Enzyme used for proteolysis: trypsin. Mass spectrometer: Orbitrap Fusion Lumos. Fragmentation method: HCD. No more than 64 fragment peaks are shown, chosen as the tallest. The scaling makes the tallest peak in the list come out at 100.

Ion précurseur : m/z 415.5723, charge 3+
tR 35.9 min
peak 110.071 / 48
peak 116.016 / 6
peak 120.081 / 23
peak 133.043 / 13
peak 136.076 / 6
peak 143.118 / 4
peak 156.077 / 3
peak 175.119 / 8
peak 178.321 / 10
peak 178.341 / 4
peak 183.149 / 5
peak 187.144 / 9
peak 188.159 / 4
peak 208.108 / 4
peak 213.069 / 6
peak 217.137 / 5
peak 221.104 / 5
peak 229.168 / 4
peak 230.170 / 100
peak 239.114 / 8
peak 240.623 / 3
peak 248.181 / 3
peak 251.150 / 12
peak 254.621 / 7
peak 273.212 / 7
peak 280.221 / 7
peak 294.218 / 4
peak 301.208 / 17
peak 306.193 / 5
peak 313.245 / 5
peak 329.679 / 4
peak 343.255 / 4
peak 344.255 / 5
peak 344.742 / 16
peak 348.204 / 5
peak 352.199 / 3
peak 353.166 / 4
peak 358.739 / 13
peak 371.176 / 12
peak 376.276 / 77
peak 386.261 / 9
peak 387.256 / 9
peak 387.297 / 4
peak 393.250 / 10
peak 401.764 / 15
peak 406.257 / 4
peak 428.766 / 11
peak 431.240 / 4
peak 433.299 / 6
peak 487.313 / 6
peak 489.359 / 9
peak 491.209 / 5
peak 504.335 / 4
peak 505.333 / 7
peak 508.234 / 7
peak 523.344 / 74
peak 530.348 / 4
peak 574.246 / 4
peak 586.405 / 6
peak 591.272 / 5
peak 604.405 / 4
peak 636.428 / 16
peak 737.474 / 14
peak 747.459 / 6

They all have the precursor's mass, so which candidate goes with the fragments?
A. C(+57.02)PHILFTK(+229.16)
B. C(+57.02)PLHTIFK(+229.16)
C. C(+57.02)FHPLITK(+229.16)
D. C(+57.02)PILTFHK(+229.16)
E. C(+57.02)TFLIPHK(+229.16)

Option B.

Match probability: 98%
Peak labels: immonium H 110.07; immonium F 120.08; a1 133.04; internal HT-H2O 221.10; intact tag 230.17; internal HT 239.11; internal LH 251.15; b4++ 254.62; internal PLH 348.20; internal LHT 352.20; b3-H2O 353.17; b3 371.18; y1 376.28; y5-H2O++ 428.77; y2-H2O 505.33; b4 508.23; y2 523.34; b5-H2O 591.27; y3 636.43; y4 737.47